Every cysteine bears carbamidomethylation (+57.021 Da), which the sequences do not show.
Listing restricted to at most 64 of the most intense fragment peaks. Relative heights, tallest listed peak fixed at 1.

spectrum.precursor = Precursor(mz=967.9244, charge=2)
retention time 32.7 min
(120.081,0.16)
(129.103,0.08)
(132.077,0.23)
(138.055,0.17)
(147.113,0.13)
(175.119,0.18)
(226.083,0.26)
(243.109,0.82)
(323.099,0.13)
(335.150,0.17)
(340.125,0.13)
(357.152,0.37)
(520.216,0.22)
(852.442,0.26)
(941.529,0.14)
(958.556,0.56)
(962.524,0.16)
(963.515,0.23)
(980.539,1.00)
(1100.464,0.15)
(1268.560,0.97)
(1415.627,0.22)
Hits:
#1 NQNYFPAGSTVEYECR [good]
Modifications: only the fixed ones | Theoretical neutral mass: 1933.8265 Da | Matched intensity: 54% | Bonds covered: 7 of 15 | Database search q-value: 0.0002
Identified fragments: 175.119 y1 | 335.150 y2 | 1100.464 y9 | 1268.560 y11 | 1415.627 y12 | 243.109 b2 | 357.152 b3 | 520.216 b4 | 226.083 b2-NH3 | 340.125 b3-NH3 | 120.081 Imm-F

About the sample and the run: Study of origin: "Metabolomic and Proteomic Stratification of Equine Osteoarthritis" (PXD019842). In terms of species, the sample is from Equus caballus. The sample: material: synovial fluid; extract: native (no depletion). The proteins had been digested by trypsin. Mass spectrometer: Q Exactive.